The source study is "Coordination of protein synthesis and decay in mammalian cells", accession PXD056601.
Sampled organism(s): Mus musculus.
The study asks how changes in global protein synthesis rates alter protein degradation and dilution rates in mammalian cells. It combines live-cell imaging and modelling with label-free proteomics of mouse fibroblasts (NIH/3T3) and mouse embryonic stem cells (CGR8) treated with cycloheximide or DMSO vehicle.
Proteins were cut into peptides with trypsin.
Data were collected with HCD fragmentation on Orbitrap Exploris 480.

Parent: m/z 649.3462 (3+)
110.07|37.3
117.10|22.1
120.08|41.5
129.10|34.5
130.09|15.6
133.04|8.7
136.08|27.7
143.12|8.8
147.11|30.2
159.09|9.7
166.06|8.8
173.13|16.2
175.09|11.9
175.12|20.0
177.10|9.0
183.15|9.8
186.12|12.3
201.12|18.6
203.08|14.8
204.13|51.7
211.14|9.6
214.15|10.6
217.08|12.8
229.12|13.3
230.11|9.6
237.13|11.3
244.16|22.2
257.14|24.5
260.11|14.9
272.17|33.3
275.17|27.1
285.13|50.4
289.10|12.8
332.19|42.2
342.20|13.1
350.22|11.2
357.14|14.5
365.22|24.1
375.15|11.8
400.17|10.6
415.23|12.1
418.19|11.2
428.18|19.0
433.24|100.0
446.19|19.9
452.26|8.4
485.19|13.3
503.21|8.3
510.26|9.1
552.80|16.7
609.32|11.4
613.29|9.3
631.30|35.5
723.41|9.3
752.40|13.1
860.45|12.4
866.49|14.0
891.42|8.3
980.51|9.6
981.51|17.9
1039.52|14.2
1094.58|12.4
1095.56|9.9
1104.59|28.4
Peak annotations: 147.11 [y1], 723.41 [y6], 1104.59 [y9], 552.80 [y9++], 260.11 [b2], 129.10 [y1-H2O], 130.09 [y1-NH3], 110.07 [H immonium], 120.08 [F immonium], 133.04 [C(cam) immonium], 136.08 [Y immonium]
Proposed peptide: VC(+57.02)QILDIPFHQVSYVK
Confidence: high
Precursor error: +1.9 ppm
Share of listed intensity explained: 22%
Bond coverage: 4 of 15
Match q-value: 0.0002
Organism: Mus musculus
Residues the ladder does not order: V1-C2, Q3-I7, P8-H10, Q11-V15